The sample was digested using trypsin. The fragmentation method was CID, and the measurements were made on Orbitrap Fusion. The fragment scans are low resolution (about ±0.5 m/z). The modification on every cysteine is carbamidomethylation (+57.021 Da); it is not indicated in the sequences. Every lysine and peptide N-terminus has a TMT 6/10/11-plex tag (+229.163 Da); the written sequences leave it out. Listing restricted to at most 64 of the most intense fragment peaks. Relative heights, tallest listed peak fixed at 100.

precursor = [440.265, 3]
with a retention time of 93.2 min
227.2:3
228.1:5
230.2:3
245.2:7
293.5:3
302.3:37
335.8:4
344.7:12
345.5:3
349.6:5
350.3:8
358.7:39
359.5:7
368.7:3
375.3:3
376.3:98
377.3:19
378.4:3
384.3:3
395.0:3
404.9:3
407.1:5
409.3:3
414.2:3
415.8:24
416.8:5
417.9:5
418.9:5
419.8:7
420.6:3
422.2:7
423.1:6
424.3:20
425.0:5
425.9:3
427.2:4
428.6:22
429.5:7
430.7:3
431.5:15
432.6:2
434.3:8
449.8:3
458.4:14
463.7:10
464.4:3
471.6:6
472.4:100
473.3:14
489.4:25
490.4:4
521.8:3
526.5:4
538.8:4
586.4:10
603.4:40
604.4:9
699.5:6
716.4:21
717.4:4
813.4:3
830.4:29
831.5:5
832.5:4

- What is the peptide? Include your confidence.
  M[+15.9949]PEINIK [99%]

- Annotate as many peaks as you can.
  y1 +K (376.3); y2 +I (489.4); b4 (716.4); b5 +N (830.4); b5^2 (415.8); y3-NH3 (586.4); y3^2 or b3^2 (302.3); b4^2 or y4^2 (358.7); b3 or y3 (603.4); y2 iso1 (490.4); b4 iso1 (717.4); b5 iso1 (831.5)

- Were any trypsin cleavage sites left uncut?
  No, none.

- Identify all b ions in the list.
  b4 and b5.

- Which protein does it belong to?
  Neuroblast differentiation-associated protein AHNAK (AHNAK, Q09666), residues 4839 to 4845.